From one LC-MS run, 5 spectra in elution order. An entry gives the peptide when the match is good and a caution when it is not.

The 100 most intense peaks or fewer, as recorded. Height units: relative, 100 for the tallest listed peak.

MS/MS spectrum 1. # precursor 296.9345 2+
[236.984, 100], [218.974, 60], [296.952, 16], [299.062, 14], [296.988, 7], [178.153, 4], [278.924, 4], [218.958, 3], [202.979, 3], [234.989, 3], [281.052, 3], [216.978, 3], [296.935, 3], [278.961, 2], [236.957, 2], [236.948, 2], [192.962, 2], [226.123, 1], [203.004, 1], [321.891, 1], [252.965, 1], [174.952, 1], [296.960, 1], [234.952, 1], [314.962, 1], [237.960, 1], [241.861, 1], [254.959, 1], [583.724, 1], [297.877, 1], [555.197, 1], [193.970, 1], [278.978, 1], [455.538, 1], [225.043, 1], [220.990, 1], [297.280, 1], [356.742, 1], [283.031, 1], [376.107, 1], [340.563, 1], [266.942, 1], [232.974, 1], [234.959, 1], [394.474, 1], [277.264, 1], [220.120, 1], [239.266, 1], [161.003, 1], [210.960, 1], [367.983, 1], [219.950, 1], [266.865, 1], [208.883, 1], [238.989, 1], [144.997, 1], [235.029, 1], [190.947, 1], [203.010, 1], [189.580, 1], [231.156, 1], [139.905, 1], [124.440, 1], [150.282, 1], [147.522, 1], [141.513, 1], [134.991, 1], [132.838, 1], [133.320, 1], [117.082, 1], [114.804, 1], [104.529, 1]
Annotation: nothing assigned
What it could be: no confident match

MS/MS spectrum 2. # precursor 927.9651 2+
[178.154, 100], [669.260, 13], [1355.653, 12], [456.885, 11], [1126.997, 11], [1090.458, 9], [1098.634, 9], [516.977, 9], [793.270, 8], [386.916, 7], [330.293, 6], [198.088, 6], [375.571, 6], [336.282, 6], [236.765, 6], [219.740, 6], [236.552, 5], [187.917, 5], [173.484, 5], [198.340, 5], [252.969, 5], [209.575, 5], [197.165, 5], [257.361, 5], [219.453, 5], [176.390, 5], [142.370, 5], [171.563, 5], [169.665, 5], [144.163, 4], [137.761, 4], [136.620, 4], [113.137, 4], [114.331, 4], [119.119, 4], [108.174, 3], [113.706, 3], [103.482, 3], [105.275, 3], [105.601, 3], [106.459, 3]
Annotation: nothing assigned
What it could be: unassigned

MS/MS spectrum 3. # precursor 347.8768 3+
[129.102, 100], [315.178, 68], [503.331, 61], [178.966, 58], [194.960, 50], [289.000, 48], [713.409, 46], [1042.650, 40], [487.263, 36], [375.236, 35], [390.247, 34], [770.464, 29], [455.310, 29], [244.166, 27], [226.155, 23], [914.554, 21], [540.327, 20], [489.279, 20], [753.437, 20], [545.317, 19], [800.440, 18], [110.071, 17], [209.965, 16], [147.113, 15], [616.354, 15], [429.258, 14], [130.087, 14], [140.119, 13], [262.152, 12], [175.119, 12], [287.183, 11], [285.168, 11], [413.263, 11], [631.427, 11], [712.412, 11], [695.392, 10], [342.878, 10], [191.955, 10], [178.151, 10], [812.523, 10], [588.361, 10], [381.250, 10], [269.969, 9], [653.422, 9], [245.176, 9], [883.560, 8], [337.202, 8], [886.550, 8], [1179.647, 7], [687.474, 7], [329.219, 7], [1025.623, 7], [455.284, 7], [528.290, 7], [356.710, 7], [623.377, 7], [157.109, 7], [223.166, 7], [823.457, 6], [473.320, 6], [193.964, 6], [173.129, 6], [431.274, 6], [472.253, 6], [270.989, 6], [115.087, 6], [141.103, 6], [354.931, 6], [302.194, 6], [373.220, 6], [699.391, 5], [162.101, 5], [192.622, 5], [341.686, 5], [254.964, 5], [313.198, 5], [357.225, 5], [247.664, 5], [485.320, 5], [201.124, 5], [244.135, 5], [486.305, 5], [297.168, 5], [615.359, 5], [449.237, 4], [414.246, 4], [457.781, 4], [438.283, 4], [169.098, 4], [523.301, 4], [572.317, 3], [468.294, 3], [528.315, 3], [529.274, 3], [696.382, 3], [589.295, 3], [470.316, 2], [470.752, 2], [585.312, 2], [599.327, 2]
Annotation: 147.113 is y1 +K; 431.274 is y3 +QR; 545.317 is y4 +N; 616.354 is y5 +A; 713.409 is y6 +P; 800.440 is y7 +S; 329.219 is b3 +KLS; 129.102 is y1-H2O; 130.087 is y1-NH3; 413.263 is y3-H2O; 414.246 is y3-NH3; 528.290 is y4-NH3; 599.327 is y5-NH3; 696.382 is y6-NH3
What it could be:
- KLSPANQRK (90%)

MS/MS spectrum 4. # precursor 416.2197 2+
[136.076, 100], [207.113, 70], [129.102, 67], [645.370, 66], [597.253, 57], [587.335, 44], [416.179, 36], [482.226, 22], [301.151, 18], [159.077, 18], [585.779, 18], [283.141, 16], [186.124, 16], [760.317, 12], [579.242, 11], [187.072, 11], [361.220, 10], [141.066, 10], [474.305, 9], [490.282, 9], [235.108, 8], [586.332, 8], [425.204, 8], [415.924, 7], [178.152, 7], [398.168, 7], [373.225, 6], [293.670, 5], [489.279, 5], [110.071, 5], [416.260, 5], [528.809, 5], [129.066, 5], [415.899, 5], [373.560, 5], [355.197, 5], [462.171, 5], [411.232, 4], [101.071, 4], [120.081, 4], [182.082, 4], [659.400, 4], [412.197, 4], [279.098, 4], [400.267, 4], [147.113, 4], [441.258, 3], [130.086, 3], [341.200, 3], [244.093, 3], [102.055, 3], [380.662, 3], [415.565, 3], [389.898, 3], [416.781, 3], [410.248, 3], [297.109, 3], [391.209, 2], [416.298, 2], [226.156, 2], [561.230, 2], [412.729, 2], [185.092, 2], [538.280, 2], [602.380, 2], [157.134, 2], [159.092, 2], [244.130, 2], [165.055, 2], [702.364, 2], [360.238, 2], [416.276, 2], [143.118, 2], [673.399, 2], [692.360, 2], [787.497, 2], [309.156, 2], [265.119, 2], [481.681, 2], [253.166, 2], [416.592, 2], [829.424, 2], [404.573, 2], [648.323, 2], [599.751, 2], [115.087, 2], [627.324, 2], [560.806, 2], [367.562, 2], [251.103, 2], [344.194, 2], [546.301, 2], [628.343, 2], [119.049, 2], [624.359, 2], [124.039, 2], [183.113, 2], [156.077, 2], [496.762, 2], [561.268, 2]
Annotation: 361.220 is y3 +RSV; 474.305 is y4 +I; 645.370 is y6 +GN; 187.072 is b2 +GE; 244.093 is b3 +G; 627.324 is b6 +NIR; 344.194 is y3-NH3; 628.343 is y6-NH3; 159.077 is a2; 102.055 is imm. E
What it could be:
- GEGNIRSV (80%)
- none of these (20%)

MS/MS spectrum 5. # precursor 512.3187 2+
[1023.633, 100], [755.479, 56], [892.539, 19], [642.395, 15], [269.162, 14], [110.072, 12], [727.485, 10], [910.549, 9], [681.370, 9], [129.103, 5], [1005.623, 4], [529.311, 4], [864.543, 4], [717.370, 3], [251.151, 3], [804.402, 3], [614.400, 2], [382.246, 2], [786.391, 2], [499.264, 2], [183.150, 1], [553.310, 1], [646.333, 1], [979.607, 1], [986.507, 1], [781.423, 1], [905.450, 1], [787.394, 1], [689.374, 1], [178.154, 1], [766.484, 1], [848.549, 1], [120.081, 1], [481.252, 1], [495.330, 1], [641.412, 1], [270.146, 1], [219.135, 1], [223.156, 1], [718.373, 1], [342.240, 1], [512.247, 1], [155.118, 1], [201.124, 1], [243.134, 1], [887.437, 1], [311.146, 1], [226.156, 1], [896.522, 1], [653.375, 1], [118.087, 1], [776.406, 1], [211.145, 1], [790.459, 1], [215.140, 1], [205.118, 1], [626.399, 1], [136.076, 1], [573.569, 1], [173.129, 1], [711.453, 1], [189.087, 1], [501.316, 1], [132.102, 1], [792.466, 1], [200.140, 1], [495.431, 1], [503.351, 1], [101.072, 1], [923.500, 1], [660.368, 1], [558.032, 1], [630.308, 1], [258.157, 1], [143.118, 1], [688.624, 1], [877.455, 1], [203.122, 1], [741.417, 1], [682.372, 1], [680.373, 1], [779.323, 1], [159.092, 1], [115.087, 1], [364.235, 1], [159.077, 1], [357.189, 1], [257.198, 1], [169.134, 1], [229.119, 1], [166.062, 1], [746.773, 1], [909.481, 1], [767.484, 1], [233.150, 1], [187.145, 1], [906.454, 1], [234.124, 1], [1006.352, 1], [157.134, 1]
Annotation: 132.102 is y1 +L; 269.162 is y2 +H; 382.246 is y3 +L; 495.330 is y4 +I; 766.484 is y7 +SAI; 258.157 is b2 +TR; 529.311 is b5 +SAI; 642.395 is b6 +I; 755.479 is b7 +L; 892.539 is b8 +H; 251.151 is y2-H2O; 364.235 is y3-H2O; 501.316 is a5; 614.400 is a6; 727.485 is a7; 864.543 is a8; 1023.633 is prec; 159.077 is SA internal; 110.072 is imm. H; 767.484 is y7 13C
What it could be:
- TRSAIILHL (95%)

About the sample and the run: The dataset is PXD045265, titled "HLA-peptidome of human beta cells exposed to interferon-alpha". Derived from Homo sapiens. Recorded for this sample: strain: ECN90 beta-cell line; material: pancreatic beta cells; treatment: interferon-alpha; fraction: odd HPLC fractions pool. Note that the peptides were measured with no protease digestion. The instrument used was Q Exactive HF.